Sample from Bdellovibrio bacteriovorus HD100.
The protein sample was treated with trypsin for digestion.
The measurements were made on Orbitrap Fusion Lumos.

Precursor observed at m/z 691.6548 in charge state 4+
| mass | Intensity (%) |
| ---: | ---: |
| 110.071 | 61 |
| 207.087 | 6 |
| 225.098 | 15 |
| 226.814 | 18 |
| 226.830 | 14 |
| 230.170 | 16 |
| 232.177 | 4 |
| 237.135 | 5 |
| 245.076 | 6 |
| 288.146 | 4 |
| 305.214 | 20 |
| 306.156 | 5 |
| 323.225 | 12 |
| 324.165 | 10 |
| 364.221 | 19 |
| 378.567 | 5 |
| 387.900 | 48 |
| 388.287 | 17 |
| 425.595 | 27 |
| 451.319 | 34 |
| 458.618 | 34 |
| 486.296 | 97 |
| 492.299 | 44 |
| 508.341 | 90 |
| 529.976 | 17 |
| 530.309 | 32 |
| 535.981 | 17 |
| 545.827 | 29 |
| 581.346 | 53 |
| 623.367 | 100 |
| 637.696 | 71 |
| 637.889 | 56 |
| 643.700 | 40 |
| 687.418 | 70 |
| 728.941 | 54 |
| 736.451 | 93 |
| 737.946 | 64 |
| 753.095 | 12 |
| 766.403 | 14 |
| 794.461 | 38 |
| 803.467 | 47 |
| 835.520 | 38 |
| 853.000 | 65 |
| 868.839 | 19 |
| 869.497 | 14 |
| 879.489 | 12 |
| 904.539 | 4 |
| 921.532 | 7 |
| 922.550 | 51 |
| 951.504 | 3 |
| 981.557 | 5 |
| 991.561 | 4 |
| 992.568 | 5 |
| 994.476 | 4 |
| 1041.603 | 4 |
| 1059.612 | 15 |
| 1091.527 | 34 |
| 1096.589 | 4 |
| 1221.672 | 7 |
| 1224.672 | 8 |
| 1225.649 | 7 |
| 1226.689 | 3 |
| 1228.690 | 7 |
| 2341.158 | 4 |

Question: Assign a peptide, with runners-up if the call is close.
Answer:
1. (tmtpro)-DK(tmtpro)THAIVTMVHSVIDGK(tmtpro), 99%

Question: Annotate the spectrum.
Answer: {"y(3)": 623.367, "y(4)": 736.451, "y(2)": 508.341, "b(7) 2+": 687.418, "b(10) 2+": 853.000, "b(8) 2+": 737.946, "immonium H": 110.071, "b(6) 2+": 637.889, "b(8)-H2O 2+": 728.941, "b(5) 2+": 581.346, "y(6)": 922.550, "b(5) 3+": 387.900, "b(9) 2+": 803.467, "b(8) 3+": 492.299, "b(12) 3+": 643.700, "y(5)": 835.520, "b(9)-H2O 2+": 794.461, "y(1)": 451.319, "b(7) 3+": 458.618, "y(7) 2+": 530.309, "b(4) 2+": 545.827, "b(6) 3+": 425.595, "cleaved tag": 305.214, "b(4) 3+": 364.221, "b(9) 3+": 535.981, "int. HS": 225.098, "y(7)": 1059.612, "int. VHS": 324.165, "b(11) 2+": 921.532, "int. HS-H2O": 207.087, "int. VH": 237.135, "int. VHS-H2O": 306.156, "y(7)-H2O": 1041.603, "y(6)-H2O": 904.539}
Likely co-fragmented peptide: (tmtpro)-GEQFLINHK(tmtpro)PFYFTGFGR, charge 4, m/z 692.38; its peaks: b(4) 766.403, b(5) 879.489, b(6) 992.568, y(8) 994.476, y(9) 1091.527